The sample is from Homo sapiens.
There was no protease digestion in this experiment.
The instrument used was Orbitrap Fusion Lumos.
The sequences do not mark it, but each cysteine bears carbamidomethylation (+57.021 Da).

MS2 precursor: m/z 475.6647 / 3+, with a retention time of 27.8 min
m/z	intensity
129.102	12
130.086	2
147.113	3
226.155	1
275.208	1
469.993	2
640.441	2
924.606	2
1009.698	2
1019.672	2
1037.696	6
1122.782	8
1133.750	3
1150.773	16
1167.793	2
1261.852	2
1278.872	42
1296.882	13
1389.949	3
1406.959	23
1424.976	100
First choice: RIRKLEKLIKK
Conf.: high
PTMs: none
Source protein: Vacuolar protein sorting-associated protein 53 homolog (VPS53, Q5VIR6)
Residues: 820-830
Species: Homo sapiens
Neutral mass: 1423.972 Da
Fragment ions: 129.102: y1-H2O, 130.086: y1-NH3, 147.113: y1, 275.208: y2, 469.993: prec-NH3^3, 924.606: b7, 1009.698: a8, 1019.672: b8-H2O, 1037.696: b8, 1122.782: a9, 1133.750: b9-NH3, 1150.773: b9, 1261.852: b10-NH3, 1278.872: b10, 1424.976: prec